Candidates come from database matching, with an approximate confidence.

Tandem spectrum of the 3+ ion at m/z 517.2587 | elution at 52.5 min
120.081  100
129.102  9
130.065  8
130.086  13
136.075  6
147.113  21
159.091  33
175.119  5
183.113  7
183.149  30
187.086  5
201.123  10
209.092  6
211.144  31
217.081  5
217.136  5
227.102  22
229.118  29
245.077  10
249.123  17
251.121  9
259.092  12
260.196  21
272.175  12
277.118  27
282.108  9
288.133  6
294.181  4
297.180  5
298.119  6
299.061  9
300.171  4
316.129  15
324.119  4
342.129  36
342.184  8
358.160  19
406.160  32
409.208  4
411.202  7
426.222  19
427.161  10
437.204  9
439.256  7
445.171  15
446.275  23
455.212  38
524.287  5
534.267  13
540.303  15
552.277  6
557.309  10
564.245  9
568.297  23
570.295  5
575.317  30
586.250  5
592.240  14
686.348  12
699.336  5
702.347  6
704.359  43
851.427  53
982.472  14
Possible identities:
1) IDEPLMFEEWIK (confidence 99%)
Modifications: none; Chemical formula: C73H108N14O21S; Calculated mass: 1548.7534 Da; Error: +0.5 ppm; Matched intensity: 86%; Backbone bonds with an ion: 10 of 11; Neutral mass: 1548.754 Da; Order taken from the database: I1-D2
Assignments: 120.081 imm. F, 129.102 y1-H2O, 130.086 y1-NH3, 147.113 y1, 159.091 imm. W, 183.149 int. PL-CO, 201.123 a2, 209.092 int. EP-H2O, 211.144 int. PL, 217.081 int. DE-CO, 227.102 int. EP, 229.118 b2, 245.077 int. DE, 249.123 int. FE-CO, 259.092 int. EE, 260.196 y2, 272.175 int. WI-CO, 277.118 int. FE, 288.133 int. EW-CO, 298.119 int. EW-H2O, 300.171 int. WI, 316.129 int. EW, 324.119 int. DEP-H2O, 342.129 int. DEP, 342.184 int. PLM, 358.160 b3, 406.160 int. FEE, 426.222 y6++, 427.161 int. EEW-H2O, 437.204 b4-H2O, 445.171 int. EEW, 446.275 y3, 455.212 b4, 540.303 a5, 557.309 y4-H2O, 568.297 b5, 575.317 y4, 592.240 int. FEEW, 686.348 y5-H2O, 699.336 b6, 704.359 y5, 851.427 y6, 982.472 y7

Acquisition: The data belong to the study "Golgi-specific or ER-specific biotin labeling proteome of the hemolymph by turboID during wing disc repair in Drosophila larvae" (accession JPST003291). The sample material stems from Drosophila melanogaster. Experimental condition: material: larval hemolymph; genotype: fat body Mgat2-V5-TurboID (Golgi-targeted); treatment: wing disc ablation. The proteins underwent trypsin digestion. Instrument and fragmentation method: Q Exactive, HCD.